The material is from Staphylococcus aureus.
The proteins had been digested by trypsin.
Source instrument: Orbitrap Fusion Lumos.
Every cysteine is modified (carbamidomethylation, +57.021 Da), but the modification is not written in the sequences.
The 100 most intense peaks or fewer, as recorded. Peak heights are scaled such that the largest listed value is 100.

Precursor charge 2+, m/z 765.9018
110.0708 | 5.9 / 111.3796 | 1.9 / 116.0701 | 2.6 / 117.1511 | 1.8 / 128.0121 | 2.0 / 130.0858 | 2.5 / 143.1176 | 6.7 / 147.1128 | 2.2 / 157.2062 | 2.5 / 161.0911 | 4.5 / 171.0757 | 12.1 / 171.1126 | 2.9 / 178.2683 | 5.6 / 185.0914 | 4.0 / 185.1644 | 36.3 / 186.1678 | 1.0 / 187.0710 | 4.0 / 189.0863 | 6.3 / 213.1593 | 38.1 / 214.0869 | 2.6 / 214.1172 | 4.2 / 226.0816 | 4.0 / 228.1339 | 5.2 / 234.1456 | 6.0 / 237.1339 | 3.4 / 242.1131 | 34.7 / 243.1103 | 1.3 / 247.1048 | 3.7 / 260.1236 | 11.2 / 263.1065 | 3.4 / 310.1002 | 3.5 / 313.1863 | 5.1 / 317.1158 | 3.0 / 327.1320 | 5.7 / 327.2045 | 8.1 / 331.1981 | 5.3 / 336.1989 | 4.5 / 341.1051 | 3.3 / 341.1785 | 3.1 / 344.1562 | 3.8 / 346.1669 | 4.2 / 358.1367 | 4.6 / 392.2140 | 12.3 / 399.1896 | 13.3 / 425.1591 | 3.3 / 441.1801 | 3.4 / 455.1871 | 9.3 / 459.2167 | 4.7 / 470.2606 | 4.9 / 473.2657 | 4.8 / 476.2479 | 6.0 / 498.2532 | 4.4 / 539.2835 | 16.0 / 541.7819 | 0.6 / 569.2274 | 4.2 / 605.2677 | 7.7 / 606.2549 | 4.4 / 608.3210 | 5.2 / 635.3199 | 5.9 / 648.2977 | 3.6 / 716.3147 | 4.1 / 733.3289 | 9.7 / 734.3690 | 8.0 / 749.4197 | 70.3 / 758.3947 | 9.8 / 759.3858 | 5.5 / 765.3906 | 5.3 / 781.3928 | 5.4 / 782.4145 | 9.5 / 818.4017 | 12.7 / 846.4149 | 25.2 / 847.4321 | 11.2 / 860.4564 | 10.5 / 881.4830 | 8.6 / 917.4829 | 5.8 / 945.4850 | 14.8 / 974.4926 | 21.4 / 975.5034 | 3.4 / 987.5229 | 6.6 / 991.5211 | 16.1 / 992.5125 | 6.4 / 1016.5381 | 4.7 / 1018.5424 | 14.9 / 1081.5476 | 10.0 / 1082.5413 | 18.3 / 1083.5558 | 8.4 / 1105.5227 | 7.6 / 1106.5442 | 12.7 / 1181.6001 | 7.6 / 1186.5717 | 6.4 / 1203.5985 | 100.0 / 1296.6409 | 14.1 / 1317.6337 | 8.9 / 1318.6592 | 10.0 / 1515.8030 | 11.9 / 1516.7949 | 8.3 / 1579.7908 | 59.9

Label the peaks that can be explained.
147.1128: y1; 234.1456: y2; 476.2479: y4; 818.4017: y8; 917.4829: y9; 974.4926: y10; 1105.5227: y11; 1318.6592: y13; 213.1593: b2; 130.0858: y1-NH3; 459.2167: y4-NH3; 185.1644: a2; 186.1678: a2 M+1; 975.5034: y10 M+1

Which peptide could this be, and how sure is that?
IVVNMGVGDAVQNSK (confidence 0.98)
Likely interfering peptide: VLNPDNQPIFGTSK (2+, m/z 765.40): 327.2045: b3; 392.2140: y4; 539.2835: b5; 749.4197: y7; 991.5211: b9; 1106.5442: y10; 1203.5985: y11